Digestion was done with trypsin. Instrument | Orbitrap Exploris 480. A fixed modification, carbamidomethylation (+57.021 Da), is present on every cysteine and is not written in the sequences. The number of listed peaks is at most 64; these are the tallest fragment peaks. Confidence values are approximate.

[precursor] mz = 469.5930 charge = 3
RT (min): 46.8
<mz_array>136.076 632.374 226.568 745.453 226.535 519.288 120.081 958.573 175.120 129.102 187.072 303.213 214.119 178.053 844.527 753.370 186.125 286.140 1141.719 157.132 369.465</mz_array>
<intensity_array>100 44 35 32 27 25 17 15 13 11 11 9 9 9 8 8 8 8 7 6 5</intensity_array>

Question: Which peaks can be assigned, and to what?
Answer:
ion	m/z
y1	175.120
y2	303.213
y4	519.288
y5	632.374
y6	745.453
y7	844.527
y8	958.573
VN-CO internal	186.125
GE internal	187.072
VN internal	214.119
GEV internal	286.140
imm Y	136.076

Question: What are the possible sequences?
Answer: YGEVNVLLSEKR, 0.99

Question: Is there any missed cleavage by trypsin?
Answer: Missed sites: 1, after K11.

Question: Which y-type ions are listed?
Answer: y1, y2, y4, y5, y6, y7 and y8.